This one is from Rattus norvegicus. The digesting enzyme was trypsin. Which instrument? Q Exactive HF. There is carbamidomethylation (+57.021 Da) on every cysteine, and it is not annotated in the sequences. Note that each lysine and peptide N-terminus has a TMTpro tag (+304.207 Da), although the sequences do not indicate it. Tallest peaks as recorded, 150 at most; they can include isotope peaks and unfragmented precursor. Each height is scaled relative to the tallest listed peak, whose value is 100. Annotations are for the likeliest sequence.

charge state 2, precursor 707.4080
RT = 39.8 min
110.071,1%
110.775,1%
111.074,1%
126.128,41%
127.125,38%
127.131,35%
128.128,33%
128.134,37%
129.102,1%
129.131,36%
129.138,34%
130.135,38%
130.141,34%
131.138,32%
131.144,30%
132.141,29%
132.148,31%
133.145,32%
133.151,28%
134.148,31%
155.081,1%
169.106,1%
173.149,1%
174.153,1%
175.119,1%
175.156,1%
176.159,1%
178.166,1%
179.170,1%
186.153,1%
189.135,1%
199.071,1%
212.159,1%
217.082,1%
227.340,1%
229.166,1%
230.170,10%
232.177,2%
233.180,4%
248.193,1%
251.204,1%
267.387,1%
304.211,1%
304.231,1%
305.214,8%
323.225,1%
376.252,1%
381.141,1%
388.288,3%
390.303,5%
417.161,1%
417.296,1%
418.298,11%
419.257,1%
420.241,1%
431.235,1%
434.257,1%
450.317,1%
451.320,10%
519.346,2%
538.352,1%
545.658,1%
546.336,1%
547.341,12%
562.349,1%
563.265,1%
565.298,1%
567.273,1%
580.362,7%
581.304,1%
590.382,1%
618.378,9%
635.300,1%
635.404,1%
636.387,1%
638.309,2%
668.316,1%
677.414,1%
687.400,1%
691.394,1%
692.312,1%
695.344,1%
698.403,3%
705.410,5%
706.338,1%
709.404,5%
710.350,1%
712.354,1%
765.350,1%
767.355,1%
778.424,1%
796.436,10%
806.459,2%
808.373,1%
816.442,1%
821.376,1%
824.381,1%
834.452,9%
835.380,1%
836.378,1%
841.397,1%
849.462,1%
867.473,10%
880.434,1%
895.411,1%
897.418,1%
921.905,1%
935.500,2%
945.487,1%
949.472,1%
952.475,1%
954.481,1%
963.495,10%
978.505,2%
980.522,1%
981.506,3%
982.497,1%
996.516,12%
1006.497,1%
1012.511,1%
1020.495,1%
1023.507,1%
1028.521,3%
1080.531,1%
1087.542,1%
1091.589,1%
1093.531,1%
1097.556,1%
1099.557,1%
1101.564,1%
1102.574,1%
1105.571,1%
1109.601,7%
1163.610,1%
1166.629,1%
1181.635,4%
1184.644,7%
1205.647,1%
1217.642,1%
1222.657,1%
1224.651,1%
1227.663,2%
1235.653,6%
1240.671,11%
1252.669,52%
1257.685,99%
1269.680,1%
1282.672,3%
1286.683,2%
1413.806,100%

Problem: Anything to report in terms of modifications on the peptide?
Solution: No reportable modification.

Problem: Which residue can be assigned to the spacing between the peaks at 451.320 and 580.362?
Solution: The residue matching the gap of 129.042 is glutamate (E), residue mass 129.043.

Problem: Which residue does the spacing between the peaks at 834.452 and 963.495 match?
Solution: gap=129.043; residue=glutamate (E); residue mass=129.043

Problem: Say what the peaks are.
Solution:
1413.806,precursor+
126.128,reporter ion
127.125,reporter ion
130.135,reporter ion
128.134,reporter ion
129.131,reporter ion
127.131,reporter ion
130.141,reporter ion
129.138,reporter ion
128.128,reporter ion
133.145,reporter ion
131.138,reporter ion
132.148,reporter ion
134.148,reporter ion
131.144,reporter ion
132.141,reporter ion
133.151,reporter ion
547.341,b2+
996.516,y6+
418.298,b1+
963.495,b6+
867.473,y5+
796.436,y4+
451.320,y1+
834.452,b5+
618.378,b3+
305.214,cleaved tag
580.362,y2+
390.303,a1+
705.410,b4+
709.404,y3+
698.403,precursor-H2O++
978.505,y6-H2O+
806.459,a5+
519.346,a2+
935.500,a6+
816.442,b5-H2O+
590.382,a3+
677.414,a4+
691.394,y3-H2O+
562.349,y2-H2O+
778.424,y4-H2O+
687.400,b4-H2O+
849.462,y5-H2O+
945.487,b6-H2O+
417.161,int. EASE

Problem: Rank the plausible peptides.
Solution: LEASEEK
Reliability: confident